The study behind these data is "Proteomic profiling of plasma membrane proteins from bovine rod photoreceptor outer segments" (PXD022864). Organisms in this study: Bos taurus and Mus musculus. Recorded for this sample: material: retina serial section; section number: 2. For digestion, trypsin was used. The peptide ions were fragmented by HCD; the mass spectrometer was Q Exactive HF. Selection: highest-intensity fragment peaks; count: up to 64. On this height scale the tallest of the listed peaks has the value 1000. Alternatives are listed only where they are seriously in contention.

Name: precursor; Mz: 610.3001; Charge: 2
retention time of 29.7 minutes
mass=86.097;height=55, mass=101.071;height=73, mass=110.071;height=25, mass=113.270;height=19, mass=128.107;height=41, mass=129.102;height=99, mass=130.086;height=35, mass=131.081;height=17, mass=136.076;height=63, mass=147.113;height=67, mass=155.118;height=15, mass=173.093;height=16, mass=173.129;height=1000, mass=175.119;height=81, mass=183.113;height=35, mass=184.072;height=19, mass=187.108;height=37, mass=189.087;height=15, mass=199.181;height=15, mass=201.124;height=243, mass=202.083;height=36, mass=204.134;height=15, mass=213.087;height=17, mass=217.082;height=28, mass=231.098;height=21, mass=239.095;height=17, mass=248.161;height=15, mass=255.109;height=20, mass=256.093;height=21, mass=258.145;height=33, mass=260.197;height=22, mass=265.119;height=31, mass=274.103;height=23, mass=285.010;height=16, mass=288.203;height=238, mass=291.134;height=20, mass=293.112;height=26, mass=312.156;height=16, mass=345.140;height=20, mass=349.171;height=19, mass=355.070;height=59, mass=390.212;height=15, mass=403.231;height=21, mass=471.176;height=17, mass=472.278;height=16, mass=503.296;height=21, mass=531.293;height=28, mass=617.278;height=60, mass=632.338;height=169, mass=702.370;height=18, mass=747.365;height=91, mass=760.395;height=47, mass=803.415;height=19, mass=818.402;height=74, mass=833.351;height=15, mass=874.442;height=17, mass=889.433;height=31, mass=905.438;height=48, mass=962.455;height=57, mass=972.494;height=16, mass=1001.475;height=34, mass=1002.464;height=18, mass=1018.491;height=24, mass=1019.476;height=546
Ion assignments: 175.119 y1, 288.203 y2, 403.231 y3, 531.293 y4, 632.338 y5, 747.365 y6, 818.402 y7, 905.438 y8, 962.455 y9, 1019.476 y10, 201.124 b2, 258.145 b3, 1001.475 y10-18, 183.113 b2-18, 173.129 a2, 184.072 internal-GGS-18, 189.087 internal-DT-28, 202.083 internal-GGS, 217.082 internal-DT, 256.093 internal-SAD-18, 274.103 internal-SAD, 345.140 internal-DTQ, 86.097 imm. L/I, 101.071 imm. Q
Best hit: TVGGSADTQDLR
Estimated probability: 0.99
Calculated mass: 1218.5840 Da
Share of listed intensity explained: 73%
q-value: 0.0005
From protein: Regulator of G-protein signaling 9-binding protein (Rgs9bp, Q148R9)
Protein positions: 26-37
Species: Mus musculus
Precursor neutral mass: 1218.586 Da
Termini: one end was not made by the enzyme
Residues whose order the peaks leave open: T1-V2